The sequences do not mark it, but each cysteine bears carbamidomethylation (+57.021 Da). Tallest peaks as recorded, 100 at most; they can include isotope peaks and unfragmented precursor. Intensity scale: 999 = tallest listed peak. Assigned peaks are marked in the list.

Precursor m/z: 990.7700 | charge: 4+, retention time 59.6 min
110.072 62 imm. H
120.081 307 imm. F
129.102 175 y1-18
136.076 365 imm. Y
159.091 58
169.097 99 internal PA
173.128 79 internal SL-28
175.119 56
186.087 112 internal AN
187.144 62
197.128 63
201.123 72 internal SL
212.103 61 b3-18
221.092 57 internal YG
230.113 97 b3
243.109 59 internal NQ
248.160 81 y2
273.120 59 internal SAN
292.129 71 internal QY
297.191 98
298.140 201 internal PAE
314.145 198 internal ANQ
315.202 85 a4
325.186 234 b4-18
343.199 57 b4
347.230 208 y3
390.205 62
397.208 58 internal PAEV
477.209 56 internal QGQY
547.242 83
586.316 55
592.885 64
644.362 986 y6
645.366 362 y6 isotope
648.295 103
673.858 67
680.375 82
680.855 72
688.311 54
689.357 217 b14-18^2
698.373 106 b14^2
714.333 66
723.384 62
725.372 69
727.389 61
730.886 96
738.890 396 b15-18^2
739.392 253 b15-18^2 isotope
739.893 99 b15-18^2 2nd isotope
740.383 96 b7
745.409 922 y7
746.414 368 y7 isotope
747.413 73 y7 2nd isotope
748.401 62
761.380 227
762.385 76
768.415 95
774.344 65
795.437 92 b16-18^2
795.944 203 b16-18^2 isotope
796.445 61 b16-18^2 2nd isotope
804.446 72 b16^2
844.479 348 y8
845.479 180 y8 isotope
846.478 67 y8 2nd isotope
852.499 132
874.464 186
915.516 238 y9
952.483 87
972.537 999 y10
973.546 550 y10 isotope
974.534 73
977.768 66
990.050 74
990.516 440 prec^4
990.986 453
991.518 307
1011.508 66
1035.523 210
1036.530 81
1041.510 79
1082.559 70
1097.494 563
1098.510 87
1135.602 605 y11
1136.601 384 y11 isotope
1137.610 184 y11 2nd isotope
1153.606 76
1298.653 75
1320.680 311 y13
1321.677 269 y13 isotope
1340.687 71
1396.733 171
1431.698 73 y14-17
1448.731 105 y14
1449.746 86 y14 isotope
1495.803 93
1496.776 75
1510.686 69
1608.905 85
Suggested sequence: GATIPYHPSLSLGTVLLSANQGFSVQGQYGAVTPAEVTK at M+1
Posterior probability: 50%
Alternatives: GATIPYHPSLSLGTVLLSAN(deam)QGFSVQGQYGAVTPAEVTK - 20%; GATIPYHPSLSLGTVLLSANQ(deam)GFSVQGQYGAVTPAEVTK - 15%; GATIPYHPSLSLGTVLLSANQGFSVQ(deam)GQYGAVTPAEVTK - 5%
Taxon: Homo sapiens

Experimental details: This one is from Homo sapiens. Digest: trypsin. Method used for fragmentation: HCD.